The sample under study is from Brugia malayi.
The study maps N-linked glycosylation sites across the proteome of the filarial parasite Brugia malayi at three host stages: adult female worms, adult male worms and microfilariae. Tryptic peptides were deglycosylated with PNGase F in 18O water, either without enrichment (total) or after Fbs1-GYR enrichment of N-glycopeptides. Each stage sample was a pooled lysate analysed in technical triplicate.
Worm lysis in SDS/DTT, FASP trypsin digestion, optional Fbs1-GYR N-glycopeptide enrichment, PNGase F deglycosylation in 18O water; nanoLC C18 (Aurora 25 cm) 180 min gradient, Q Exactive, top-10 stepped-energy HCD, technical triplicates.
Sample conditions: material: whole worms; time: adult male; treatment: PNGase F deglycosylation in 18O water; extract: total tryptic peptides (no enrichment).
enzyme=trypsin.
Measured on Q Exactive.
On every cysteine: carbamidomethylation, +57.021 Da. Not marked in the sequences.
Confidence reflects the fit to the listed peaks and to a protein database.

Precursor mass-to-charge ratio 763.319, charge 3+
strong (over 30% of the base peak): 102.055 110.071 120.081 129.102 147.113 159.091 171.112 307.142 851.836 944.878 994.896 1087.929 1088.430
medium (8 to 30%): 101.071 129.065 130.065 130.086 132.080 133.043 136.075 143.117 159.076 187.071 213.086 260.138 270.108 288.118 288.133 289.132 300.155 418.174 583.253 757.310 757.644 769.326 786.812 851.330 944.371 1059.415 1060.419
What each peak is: 101.071 is immonium Q, 102.055 is immonium E, 110.071 is immonium H, 120.081 is immonium F, 129.102 is y1-H2O+, 130.086 is y1-NH3+, 133.043 is immonium C(cam), 136.075 is immonium Y, 143.117 is a2+, 147.113 is y1+, 159.076 is int. GE-CO, 159.091 is immonium W, 171.112 is b2+, 187.071 is int. GE, 260.138 is int. TW-CO, 270.108 is int. GET-H2O, 288.118 is int. GET, 288.133 is int. TW, 289.132 is y2-H2O+, 300.155 is b3+, 307.142 is y2+, 418.174 is y3-H2O+, 583.253 is y4+, 757.310 is prec-H2O+++, 757.644 is prec-NH3+++, 769.326 is y5+, 786.812 is y11++, 851.330 is y12++, 944.371 is y13++, 944.878 is y13++ isotope, 994.896 is y14++, 1059.415 is y15++, 1087.929 is y16++, 1088.430 is y16++ isotope
Peptide: IGETWEDEQHMYWFECK (confidence 99%)
Elemental formula: C103H138N24O32S2
Calculated monoisotopic mass: 2286.9350 Da
Share of listed intensity explained: 89%
Protein: Abnormal cell migration protein 18-like fibronectin type I domain-containing protein (Bm4014, A0A4E9FDG0)
Location: 120-136
Measured neutral mass: 2286.935 Da
Stretches of unproven order: D7-Y12, F14-E15